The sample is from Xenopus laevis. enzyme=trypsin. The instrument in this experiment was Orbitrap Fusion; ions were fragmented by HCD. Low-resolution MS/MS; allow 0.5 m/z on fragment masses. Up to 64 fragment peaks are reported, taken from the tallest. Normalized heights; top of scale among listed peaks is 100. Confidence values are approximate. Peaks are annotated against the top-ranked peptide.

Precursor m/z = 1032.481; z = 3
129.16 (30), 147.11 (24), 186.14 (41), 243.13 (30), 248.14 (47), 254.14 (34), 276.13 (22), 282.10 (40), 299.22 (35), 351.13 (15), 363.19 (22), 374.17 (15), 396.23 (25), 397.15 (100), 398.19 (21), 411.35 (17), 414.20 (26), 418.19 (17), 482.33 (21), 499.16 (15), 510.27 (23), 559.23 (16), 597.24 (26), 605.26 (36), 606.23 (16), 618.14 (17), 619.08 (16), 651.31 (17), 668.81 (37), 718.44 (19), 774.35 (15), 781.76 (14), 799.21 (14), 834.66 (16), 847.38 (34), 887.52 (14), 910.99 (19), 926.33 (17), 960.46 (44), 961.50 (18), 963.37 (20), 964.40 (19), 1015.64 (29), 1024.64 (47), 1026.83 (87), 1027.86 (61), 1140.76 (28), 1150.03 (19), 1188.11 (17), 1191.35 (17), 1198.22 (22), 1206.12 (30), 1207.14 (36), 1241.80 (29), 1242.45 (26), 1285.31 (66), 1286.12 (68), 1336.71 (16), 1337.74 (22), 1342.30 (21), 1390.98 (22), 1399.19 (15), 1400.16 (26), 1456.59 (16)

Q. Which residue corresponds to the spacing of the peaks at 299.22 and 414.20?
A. Measured gap 114.98 versus residue mass 115.03: a match to aspartate (D).

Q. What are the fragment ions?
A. y1-H2O at 129.16; y1 at 147.11; b2 at 186.14; y2 at 248.14; b3-NH3 at 282.10; b3 at 299.22; y3 at 363.19; b4-H2O at 396.23; b4-NH3 at 397.15; b4-NH3 M+1 at 398.19; b4 at 414.20; b5-NH3 at 510.27; b6-NH3 at 597.24; y5 at 605.26; y5 M+1 at 606.23; y11++ at 668.81; y6 at 718.44; b8 at 799.21; y7 at 847.38; y8 at 960.46; y8 M+1 at 961.50; y16++ at 963.37; prec-H2O+++ at 1026.83; y20++ at 1206.12; y21++ at 1241.80; y22++ at 1285.31; y11 at 1336.71; y24++ at 1399.19

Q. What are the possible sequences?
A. QGIDLSANQDEESDQETFQLEINKDTK
Conf.: confident, 99%

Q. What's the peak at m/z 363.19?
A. m/z: 363.19 | Ion: y3 | Description: the last 3 residues (DTK), charge 1+

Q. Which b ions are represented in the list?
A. b2, b3, b4 and b8.

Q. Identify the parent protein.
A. Fascin (fscn1.L, Q4QR37), residues 268 to 294.